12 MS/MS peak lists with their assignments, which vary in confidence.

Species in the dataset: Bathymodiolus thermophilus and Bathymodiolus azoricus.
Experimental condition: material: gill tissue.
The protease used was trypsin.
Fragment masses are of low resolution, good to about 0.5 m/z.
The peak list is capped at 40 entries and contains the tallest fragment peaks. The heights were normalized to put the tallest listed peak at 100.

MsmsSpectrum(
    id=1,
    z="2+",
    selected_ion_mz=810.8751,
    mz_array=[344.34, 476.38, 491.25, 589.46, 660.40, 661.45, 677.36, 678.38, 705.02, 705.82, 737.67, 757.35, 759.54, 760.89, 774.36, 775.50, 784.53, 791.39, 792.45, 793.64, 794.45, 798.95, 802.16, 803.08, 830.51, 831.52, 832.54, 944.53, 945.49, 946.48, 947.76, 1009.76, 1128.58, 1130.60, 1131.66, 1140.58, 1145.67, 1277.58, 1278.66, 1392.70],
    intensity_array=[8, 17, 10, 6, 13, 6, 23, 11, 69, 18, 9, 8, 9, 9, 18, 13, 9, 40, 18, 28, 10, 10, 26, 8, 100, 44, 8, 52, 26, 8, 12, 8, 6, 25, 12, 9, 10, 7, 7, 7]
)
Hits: unassigned

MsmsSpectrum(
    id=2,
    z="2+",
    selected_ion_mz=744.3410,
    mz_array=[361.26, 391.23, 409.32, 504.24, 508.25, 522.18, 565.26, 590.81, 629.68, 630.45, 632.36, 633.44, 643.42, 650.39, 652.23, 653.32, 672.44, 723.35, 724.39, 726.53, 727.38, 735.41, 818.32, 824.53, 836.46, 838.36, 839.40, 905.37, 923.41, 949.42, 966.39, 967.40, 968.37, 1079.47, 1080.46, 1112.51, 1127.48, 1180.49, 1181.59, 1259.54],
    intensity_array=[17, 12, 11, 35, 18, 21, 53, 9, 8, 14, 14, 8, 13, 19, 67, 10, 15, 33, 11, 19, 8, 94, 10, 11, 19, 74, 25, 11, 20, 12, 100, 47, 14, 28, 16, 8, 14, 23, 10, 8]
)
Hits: not identified

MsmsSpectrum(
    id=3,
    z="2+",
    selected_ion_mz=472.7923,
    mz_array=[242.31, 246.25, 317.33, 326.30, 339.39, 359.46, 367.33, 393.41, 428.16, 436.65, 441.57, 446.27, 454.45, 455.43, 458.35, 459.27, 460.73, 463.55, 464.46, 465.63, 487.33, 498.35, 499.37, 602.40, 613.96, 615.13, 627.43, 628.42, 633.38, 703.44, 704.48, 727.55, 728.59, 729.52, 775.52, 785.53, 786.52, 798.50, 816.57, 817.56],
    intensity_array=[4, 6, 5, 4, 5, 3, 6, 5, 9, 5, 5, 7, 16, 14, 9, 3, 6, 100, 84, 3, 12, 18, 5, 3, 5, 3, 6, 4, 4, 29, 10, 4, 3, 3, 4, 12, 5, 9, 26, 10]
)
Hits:
  KLTDGIVAK, probability 95%
Mass error: -0.2 ppm
Explained intensity: 54%
Fragment ions:
mz,ion
317.33,y3+
487.33,y5+
602.40,y6+
703.44,y7+
816.57,y8+
242.31,b2+
458.35,b4+
628.42,b6+
727.55,b7+
798.50,b8+
326.30,b3-NH3+
498.35,b5-NH3+
463.55,parent-H2O++
459.27,b4+ isotope
499.37,b5-NH3+ isotope
704.48,y7+ isotope
817.56,y8+ isotope

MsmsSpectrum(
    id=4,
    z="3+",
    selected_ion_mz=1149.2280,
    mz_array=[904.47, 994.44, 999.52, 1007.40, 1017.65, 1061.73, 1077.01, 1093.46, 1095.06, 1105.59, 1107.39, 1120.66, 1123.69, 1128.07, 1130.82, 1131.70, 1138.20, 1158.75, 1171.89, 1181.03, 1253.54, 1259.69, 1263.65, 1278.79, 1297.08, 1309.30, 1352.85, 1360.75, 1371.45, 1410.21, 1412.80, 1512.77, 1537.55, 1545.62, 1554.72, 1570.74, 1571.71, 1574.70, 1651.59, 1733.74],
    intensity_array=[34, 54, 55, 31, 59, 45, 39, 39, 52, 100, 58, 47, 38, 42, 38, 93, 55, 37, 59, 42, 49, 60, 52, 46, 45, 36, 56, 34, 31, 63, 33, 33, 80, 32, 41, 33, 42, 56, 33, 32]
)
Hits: unidentified

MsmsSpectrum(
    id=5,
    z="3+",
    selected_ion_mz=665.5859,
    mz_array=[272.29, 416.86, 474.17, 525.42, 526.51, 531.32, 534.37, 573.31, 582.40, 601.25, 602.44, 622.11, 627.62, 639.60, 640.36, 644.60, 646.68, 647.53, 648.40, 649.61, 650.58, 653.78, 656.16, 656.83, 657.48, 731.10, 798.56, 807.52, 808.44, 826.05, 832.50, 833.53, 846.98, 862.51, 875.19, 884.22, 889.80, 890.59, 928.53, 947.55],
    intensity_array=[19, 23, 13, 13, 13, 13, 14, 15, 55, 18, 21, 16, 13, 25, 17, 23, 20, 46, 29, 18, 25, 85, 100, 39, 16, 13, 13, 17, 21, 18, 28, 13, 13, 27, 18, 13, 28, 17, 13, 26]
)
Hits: no reliable match

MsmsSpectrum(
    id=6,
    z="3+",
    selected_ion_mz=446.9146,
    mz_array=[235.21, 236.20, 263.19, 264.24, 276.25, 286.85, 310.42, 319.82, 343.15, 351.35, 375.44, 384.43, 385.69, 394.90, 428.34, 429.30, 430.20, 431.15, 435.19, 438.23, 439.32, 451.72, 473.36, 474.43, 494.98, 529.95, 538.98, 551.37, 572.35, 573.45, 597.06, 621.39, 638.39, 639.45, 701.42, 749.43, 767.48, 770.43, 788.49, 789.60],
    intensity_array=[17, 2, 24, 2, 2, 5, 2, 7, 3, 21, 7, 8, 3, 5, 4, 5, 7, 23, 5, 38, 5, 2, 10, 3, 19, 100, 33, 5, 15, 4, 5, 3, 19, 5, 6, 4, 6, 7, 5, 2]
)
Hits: no peptide assigned

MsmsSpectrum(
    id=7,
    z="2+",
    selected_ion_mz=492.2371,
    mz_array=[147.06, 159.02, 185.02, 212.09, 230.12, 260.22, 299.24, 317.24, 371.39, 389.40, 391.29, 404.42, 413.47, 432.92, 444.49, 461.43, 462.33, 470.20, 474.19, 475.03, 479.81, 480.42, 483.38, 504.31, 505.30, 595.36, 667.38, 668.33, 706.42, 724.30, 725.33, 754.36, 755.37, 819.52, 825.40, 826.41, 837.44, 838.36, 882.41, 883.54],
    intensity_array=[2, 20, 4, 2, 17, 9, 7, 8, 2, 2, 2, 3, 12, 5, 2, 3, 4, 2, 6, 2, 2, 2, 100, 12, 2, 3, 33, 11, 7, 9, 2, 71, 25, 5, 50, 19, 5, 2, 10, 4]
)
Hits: unidentified

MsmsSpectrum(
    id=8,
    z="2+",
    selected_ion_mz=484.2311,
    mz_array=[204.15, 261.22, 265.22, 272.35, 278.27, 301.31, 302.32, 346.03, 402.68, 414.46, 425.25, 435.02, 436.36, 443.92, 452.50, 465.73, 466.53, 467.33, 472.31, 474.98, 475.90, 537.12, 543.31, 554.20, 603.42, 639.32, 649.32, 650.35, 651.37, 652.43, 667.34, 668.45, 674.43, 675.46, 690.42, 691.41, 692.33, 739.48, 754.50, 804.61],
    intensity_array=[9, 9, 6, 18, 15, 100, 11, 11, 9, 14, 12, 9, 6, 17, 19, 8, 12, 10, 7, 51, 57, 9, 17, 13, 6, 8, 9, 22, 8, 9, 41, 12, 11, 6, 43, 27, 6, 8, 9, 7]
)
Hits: not identified

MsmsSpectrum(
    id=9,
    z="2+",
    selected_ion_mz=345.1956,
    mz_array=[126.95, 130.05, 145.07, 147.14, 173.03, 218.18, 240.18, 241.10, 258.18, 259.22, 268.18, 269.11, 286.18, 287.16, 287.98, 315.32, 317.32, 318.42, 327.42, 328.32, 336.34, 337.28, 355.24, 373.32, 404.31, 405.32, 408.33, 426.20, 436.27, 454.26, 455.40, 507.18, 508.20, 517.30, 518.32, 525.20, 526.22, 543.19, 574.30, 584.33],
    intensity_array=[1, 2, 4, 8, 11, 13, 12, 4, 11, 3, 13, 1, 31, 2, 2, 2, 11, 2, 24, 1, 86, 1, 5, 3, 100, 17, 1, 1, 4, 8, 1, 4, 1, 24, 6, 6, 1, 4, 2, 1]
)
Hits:
  DGLSVAK, probability 95%
Mass error: +1.6 ppm
Explained intensity: 84%
Fragment ions:
mz,ion
147.14,y1+
218.18,y2+
317.32,y3+
404.31,y4+
517.30,y5+
173.03,b2+
286.18,b3+
373.32,b4+
543.19,b6+
130.05,y1-NH3+
268.18,b3-H2O+
355.24,b4-H2O+
454.26,b5-H2O+
525.20,b6-H2O+
145.07,a2+
258.18,a3+
336.34,parent-H2O++
405.32,y4+ isotope
455.40,b5-H2O+ isotope
518.32,y5+ isotope
526.22,b6-H2O+ isotope

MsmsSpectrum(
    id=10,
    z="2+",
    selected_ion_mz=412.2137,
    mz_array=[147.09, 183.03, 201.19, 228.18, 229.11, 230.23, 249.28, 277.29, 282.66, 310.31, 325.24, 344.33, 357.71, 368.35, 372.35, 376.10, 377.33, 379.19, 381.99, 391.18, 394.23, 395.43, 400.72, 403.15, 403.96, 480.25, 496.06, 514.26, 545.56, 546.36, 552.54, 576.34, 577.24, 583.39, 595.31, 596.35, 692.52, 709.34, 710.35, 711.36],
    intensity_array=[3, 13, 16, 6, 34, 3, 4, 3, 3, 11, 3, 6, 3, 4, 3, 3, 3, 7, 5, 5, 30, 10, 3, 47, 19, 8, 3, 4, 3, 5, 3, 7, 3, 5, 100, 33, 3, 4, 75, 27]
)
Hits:
  IDDAVYK, probability 80%
Fragment ions:
mz,ion
147.09,y1+
310.31,y2+
480.25,y4+
595.31,y5+
710.35,y6+
229.11,b2+
514.26,b5+
391.18,y3-H2O+
201.19,a2+
403.15,parent-H2O++
596.35,y5+ isotope
711.36,y6+ isotope

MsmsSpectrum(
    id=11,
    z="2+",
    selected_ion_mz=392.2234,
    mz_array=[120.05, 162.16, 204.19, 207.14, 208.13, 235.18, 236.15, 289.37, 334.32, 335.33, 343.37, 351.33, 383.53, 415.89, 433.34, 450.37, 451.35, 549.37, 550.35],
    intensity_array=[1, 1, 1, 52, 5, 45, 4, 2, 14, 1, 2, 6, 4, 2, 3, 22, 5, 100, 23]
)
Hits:
  AYVVFGK, probability 40%
  SFVVFGK, probability 35%
Fragment ions (first sequence):
mz,ion
204.19,y2+
351.33,y3+
450.37,y4+
549.37,y5+
235.18,b2+
334.32,b3+
207.14,a2+
383.53,parent-H2O++
451.35,y4+ isotope
550.35,y5+ isotope

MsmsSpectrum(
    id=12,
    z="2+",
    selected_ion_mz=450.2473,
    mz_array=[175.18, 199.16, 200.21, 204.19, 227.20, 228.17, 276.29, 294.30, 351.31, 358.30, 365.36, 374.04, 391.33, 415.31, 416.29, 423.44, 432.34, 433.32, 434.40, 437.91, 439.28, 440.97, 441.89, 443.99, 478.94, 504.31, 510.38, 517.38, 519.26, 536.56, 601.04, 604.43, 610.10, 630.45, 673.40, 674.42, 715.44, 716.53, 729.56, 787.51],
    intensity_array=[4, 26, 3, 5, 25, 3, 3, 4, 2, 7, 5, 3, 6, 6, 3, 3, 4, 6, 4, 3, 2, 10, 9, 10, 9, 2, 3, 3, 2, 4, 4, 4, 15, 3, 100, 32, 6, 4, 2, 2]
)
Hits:
  LIYSEFK, probability 60%
Fragment ions:
mz,ion
294.30,y2+
423.44,y3+
510.38,y4+
673.40,y5+
227.20,b2+
276.29,y2-H2O+
199.16,a2+
440.97,parent-H2O++
674.42,y5+ isotope